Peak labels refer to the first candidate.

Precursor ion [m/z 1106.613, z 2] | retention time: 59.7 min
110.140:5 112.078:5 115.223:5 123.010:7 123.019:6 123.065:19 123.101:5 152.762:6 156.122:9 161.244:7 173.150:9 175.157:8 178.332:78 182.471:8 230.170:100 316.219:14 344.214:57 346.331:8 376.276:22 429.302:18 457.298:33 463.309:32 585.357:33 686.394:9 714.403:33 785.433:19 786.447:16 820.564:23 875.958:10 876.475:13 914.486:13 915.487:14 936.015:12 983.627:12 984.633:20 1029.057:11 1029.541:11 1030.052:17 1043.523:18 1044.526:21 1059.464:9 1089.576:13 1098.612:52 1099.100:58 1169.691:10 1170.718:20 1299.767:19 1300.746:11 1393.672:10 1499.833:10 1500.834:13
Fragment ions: [(376.276, "y1 +K[TMT6plex]"), (463.309, "y2 +S"), (820.564, "y3 +K[TMT6plex]"), (983.627, "y4 +Y"), (1169.691, "y5 +W"), (344.214, "b1 +[TMT6plex]-N"), (457.298, "b2 +L"), (585.357, "b3 +Q"), (714.403, "b4 +E"), (785.433, "b5 +A"), (914.486, "b6 +E"), (1043.523, "b7 +E"), (316.219, "a1"), (429.302, "a2"), (230.170, "intact tag"), (915.487, "b6 isotope"), (1044.526, "b7 isotope")]
Best candidate: [TMT6plex]-NLQEAEEWYK[TMT6plex]SK[TMT6plex]
Match confidence: 0.99
Not ruled out: nothing close
Modified residues: a TMT 6/10/11-plex tag on the N-terminus, a TMT 6/10/11-plex tag on K10 and a TMT 6/10/11-plex tag on K12 | Bonds covered: 11 of 11 | Order taken from the database: none

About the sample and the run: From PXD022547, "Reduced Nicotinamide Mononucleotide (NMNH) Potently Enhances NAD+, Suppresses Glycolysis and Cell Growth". Organism(s): Homo sapiens. Recorded for this sample: material: cultured cells. Digestion was done with trypsin. The instrument was Orbitrap Fusion Lumos, and the fragmentation method was HCD.